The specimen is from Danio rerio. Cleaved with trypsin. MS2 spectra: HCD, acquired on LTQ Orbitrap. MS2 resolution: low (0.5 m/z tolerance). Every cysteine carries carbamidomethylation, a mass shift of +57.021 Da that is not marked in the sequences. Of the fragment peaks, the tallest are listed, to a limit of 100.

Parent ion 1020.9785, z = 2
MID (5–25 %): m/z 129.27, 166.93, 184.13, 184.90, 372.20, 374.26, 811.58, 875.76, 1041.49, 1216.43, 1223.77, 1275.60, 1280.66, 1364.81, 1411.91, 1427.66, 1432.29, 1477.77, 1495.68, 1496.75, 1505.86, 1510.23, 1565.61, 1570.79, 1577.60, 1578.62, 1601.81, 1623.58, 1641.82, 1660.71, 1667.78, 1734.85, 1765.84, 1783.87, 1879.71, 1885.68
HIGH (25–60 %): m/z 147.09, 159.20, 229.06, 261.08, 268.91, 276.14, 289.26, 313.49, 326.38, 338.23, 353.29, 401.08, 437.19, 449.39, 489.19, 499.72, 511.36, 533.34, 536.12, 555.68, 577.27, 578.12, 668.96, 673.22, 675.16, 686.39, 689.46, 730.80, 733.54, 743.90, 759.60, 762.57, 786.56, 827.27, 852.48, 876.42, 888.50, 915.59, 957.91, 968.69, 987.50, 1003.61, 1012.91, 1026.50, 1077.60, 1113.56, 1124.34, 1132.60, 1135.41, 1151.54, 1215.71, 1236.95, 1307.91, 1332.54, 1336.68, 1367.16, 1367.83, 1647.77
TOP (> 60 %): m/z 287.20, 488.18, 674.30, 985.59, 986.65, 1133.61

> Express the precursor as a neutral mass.
With 1.00728 as the proton mass, (m/z − 1.00728) × 2 = 2039.942 Da.

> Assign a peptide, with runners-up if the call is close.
{"GNDIM(+15.99)QSM(+15.99)FPTLWNNIK": 0.99}

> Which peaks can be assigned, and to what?
- 147.09: y1+
- 374.26: y3+
- 488.18: y4+
- 674.30: y5+
- 888.50: y7+
- 985.59: y8+
- 1132.60: y9+
- 1641.82: y13+
- 287.20: b3+
- 1367.83: b12+
- 1667.78: b14+
- 1477.77: y12-NH3+
- 1623.58: y13-H2O+
- 372.20: a4+
- 159.20: imm(W)
- 489.19: y4+ M+1

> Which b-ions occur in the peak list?
b3, b12 and b14.

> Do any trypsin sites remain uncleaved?
Count: 0.

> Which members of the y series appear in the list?
y1, y3, y4, y5, y7, y8, y9 and y13.